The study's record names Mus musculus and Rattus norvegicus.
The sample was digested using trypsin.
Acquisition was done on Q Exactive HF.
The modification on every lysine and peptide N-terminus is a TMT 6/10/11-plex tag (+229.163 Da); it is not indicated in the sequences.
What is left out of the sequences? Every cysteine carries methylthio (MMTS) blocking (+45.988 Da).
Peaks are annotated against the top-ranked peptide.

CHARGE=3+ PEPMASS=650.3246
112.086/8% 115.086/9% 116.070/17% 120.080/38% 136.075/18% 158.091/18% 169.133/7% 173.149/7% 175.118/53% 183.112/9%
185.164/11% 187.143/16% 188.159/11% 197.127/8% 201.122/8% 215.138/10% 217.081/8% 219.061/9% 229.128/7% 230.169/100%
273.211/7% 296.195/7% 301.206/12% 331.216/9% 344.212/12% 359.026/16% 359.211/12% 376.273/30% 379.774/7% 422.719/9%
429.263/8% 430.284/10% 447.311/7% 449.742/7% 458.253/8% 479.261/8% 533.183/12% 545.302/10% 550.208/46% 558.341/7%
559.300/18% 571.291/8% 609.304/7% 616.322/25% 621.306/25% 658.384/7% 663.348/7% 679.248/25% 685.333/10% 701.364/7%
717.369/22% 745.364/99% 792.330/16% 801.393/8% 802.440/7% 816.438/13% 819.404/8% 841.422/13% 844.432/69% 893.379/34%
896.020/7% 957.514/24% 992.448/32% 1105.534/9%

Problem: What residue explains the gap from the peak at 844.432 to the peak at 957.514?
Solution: Spacing 113.082 -> leucine or isoleucine (L/I), residue mass 113.084.

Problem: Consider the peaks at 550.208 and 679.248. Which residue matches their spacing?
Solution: The gap is 129.040, which matches glutamate (E), residue mass 129.043.

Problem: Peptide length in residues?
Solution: Residues: 15.

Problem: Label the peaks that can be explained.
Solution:
175.118 → y1
550.208 → y4
679.248 → y5
792.330 → y6
893.379 → y7
992.448 → y8
1105.534 → y9
344.212 → b1
458.253 → b2
559.300 → b3
616.322 → b4
745.364 → b5
844.432 → b6
957.514 → b7
158.091 → y1-NH3
533.183 → y4-NH3
717.369 → a5
816.438 → a6
183.112 → internal VT-H2O
187.143 → internal TL-CO
197.127 → internal TL-H2O
201.122 → internal VT
215.138 → internal TL
112.086 → imm. R-NH3
230.169 → tag ion

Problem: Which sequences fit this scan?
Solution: NNTGEVIVTLEPCER
Probability: 0.99

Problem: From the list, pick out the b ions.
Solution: b1, b2, b3, b4, b5, b6 and b7.